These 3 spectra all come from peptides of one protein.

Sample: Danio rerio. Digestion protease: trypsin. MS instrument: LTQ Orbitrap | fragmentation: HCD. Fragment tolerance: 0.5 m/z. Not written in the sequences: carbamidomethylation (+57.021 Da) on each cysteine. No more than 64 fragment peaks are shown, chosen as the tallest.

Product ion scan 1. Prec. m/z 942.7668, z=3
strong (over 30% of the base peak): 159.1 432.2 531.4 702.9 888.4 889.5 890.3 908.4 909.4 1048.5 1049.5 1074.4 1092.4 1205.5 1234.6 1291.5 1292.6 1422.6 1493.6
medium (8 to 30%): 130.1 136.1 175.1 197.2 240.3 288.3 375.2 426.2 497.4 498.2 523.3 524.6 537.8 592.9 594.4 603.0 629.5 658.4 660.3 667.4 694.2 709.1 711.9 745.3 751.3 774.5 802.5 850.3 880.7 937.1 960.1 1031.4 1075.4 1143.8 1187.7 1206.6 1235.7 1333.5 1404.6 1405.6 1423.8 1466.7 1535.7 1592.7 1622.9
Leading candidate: KGELSDDYPSLQAMGWCNNEVGSLR
How sure: 99%
What each peak is: {"immonium Y": 136.1, "immonium W": 159.1, "y1": 175.1, "y2": 288.3, "y3": 375.2, "y4": 432.2, "b5-NH3": 498.2, "y5": 531.4, "b12-H2O++": 658.4, "y6": 660.3, "b12++": 667.4, "b13++": 702.9, "y12++": 711.9, "b7": 745.3, "y7": 774.5, "y14-H2O++": 802.5, "y8": 888.4, "b8": 908.4, "b8 13C": 909.4, "p-H2O+++": 937.1, "y17++": 960.1, "y9-NH3": 1031.4, "y9": 1048.5, "y9 13C": 1049.5, "b10": 1092.4, "b11": 1205.5, "b11 13C": 1206.6, "y10": 1234.6, "y10 13C": 1235.7, "y11": 1291.5, "y11 13C": 1292.6, "b12": 1333.5, "b13": 1404.6, "b13 13C": 1405.6, "y12": 1422.6, "y12 13C": 1423.8, "y13": 1493.6, "b14": 1535.7, "b15": 1592.7}

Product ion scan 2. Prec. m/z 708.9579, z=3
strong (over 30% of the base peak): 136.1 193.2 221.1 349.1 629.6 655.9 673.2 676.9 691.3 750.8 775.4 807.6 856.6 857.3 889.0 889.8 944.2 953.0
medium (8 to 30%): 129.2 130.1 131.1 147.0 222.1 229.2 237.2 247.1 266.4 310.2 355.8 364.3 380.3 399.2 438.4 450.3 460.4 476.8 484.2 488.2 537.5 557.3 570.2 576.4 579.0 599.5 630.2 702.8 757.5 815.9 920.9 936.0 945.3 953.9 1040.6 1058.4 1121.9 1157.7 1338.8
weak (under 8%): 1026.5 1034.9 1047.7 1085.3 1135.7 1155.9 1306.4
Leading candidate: GYQYIM(+15.99)ECDRHCGEYK
How sure: 99%
What each peak is: {"y1-H2O": 129.2, "immonium Y": 136.1, "y1": 147.0, "a2": 193.2, "b2": 221.1, "y2": 310.2, "b3": 349.1, "y8+++": 355.8, "a4": 484.2, "y11++": 750.8, "y12++": 807.6, "y13++": 889.0, "y14++": 953.0, "y15++": 1034.9}

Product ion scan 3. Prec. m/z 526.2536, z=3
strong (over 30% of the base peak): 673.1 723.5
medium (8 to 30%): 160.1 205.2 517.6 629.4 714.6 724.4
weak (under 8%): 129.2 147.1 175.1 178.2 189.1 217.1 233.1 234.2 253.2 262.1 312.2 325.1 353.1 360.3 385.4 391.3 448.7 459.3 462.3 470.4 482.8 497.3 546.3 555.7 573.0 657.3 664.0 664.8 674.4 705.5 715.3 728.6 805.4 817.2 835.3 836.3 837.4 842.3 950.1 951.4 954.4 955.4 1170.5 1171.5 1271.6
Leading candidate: MTSFRPISCANHR
How sure: 99%
What each peak is: {"y1": 175.1, "a2": 205.2, "b2": 233.1, "y2": 312.2, "y4": 497.3, "y9++": 555.7, "y10++": 629.4, "y5": 657.3, "y11++": 673.1, "y12-H2O++": 714.6, "y12++": 723.5, "y8": 954.4, "y8 13C": 955.4}

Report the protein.
Beta-crystallin A4 (cryba4, Q52JI7).

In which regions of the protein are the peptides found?
MTSFRPISCANHR (91-103), KGELSDDYPSLQAMGWCNNEVGSLR (119-143), GYQYIMECDRHCGEYK (159-174).

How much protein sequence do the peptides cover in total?
Coverage 28% (54/196 residues).